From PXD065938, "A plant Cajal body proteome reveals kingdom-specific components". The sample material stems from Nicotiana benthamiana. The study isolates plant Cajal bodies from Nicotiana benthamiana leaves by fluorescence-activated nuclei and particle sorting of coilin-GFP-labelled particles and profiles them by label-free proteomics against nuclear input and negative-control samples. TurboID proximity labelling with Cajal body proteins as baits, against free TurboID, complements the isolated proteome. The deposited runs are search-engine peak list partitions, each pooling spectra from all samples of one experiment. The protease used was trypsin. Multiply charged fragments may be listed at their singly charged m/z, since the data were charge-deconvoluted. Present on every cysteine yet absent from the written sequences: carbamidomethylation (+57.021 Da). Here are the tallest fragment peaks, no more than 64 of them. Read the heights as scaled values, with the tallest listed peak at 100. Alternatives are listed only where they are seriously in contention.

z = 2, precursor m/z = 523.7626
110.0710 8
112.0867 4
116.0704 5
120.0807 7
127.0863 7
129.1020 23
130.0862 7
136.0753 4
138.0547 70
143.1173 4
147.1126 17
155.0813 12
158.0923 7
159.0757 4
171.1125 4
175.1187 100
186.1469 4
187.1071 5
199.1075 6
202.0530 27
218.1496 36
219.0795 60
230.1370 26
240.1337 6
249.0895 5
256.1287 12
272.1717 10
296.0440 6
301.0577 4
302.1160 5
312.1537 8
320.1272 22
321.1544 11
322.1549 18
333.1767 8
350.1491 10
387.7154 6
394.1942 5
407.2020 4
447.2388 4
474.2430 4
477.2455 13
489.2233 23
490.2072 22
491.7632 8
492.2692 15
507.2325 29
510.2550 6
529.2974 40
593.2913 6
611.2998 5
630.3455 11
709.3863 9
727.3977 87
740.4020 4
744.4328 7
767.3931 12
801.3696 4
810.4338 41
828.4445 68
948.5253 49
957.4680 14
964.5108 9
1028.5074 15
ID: AM[Oxidation]TPTPVDAK
Reliability: almost certain, 99%
Other possibilities: none close
Formula: C44H75N11O16S
Theoretical neutral mass: 1045.5114 Da
Share of listed intensity explained: 45%
Cleavages seen: 7 of 9
Neutral mass: 1045.511 Da
Stretches of unproven order: A1-M2, P6-V7
Fragment ions: 129.1020: y1-H2O+, 130.0862: y1-NH3+, 147.1126: y1+, 155.0813: b2-CH4SO+, 218.1496: y2+, 219.0795: b2+, 256.1287: b3-CH4SO+, 302.1160: b3-H2O+, 312.1537: int PVD, 320.1272: b3+, 333.1767: y3+, 491.7632: prec-CH4SO++, 510.2550: int PTPVD, 529.2974: y5+, 630.3455: y6+, 709.3863: y7-H2O+, 727.3977: y7+, 810.4338: y8-H2O+, 828.4445: y8+, 957.4680: y9-H2O+